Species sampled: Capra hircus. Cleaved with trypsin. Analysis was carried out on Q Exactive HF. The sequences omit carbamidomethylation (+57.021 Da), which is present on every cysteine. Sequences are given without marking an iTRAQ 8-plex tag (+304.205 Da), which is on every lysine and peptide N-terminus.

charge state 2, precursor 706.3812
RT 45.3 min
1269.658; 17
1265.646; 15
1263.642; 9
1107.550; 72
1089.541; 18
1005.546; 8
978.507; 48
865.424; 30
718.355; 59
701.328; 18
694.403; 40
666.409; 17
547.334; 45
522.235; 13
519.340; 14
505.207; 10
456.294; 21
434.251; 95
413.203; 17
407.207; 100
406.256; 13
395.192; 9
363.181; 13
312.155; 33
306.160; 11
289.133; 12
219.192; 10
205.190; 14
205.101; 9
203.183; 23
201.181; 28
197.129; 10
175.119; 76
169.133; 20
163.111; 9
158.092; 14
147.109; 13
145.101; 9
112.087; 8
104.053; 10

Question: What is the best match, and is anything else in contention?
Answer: ELFPVDTMR (prob. 99%)

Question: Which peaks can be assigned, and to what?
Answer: 104.053 = Imm-M, 112.087 = Imm-R-NH3, 158.092 = y1-NH3, 169.133 = int PV-CO, 175.119 = y1, 197.129 = int PV, 289.133 = y2-NH3, 306.160 = y2, 312.155 = int PVD, 406.256 = a1, 407.207 = y3, 413.203 = int PVDT, 434.251 = b1, 505.207 = y4-NH3, 519.340 = a2, 522.235 = y4, 547.334 = b2, 666.409 = a3, 694.403 = b3, 701.328 = y6-NH3, 718.355 = y6, 865.424 = y7, 978.507 = y8, 1005.546 = b6